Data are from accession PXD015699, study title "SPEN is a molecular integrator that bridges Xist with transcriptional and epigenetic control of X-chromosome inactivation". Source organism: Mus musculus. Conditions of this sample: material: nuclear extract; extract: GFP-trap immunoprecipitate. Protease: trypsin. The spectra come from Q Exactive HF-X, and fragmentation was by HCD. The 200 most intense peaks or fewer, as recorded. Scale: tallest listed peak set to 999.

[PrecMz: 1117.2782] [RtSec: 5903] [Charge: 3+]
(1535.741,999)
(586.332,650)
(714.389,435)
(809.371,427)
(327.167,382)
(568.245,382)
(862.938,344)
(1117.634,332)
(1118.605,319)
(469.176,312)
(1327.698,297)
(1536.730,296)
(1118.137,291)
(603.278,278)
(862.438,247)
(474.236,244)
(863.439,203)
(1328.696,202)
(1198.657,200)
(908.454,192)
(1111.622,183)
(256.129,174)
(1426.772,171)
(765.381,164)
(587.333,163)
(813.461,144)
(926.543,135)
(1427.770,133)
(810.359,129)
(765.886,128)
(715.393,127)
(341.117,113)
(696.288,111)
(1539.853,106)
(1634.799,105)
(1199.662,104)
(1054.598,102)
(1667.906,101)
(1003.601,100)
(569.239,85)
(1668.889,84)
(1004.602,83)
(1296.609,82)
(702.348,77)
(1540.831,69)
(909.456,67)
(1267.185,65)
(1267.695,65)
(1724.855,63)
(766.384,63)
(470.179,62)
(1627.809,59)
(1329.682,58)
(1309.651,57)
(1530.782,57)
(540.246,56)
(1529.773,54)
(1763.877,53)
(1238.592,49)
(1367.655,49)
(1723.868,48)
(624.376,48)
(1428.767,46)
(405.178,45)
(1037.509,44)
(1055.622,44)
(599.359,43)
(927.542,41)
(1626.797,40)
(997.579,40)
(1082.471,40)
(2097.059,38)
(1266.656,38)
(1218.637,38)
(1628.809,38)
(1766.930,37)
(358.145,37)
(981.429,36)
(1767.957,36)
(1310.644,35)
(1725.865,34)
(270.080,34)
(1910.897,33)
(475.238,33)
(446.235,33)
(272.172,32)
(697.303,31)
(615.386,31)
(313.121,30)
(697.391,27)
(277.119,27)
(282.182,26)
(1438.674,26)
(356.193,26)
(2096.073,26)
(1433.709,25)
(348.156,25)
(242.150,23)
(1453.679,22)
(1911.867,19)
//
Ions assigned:
ion	m/z
y2+	272.172
b3+	327.167
b6+	624.376
y14++	765.381
y14++ isotope	765.886
y14++ 2nd isotope	766.384
y16++	862.438
y16++ isotope	862.938
y16++ 2nd isotope	863.439
y9-NH3+	1037.509
p-NH3+++	1111.622
y24++	1266.656
y14+	1529.773
y14+ isotope	1530.782
y15+	1626.797
y15+ isotope	1627.809
y15+ 2nd isotope	1628.809
y16+	1723.868
Match: TQPLALPPPPPPPLPLPPPPSPPLADEQPEPR
Confidence in the match: weak, 60%
Alternative assignments: something else (weak, 40%)
Measured neutral mass: 3348.813 Da